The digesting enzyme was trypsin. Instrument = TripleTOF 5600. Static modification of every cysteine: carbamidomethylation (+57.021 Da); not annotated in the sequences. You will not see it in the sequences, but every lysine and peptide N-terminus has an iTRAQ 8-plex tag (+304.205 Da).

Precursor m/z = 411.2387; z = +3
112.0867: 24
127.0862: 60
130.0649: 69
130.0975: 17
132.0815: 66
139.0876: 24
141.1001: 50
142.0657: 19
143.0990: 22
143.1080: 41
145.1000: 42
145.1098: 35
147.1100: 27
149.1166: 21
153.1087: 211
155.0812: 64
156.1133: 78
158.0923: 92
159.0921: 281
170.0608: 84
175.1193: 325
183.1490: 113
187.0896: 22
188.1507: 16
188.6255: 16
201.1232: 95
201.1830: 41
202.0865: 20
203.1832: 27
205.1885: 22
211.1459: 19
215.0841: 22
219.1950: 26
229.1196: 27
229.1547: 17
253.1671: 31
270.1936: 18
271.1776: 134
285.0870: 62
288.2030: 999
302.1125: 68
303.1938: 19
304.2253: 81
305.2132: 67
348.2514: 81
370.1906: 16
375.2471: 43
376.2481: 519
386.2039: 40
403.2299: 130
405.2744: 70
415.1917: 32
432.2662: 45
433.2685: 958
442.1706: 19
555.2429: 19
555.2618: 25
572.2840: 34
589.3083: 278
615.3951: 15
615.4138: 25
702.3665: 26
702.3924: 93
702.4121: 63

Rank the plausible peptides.
AGPIWDLR (secure, 99%)

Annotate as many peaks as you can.
288.2030 -> y2, 433.2685 -> b2, 376.2481 -> b1, 175.1193 -> y1, 159.0921 -> Imm-W, 589.3083 -> y4, 271.1776 -> y2-NH3, 403.2299 -> y3, 183.1490 -> int(PI-CO), 201.1232 -> int(DL-CO), 702.3924 -> y5, 158.0923 -> y1-NH3, 348.2514 -> a1, 405.2744 -> a2, 302.1125 -> int(WD), 305.2132 -> tag ion, 155.0812 -> int(GP), 127.0862 -> int(GP-CO), 386.2039 -> y3-NH3, 572.2840 -> y4-NH3, 229.1196 -> int(DL), 112.0867 -> Imm-R-NH3, 211.1459 -> int(PI), 270.1936 -> y2-H2O

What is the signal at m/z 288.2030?
Peak m/z 288.2030 -> y2: the last 2 residues (LR), charge 1+.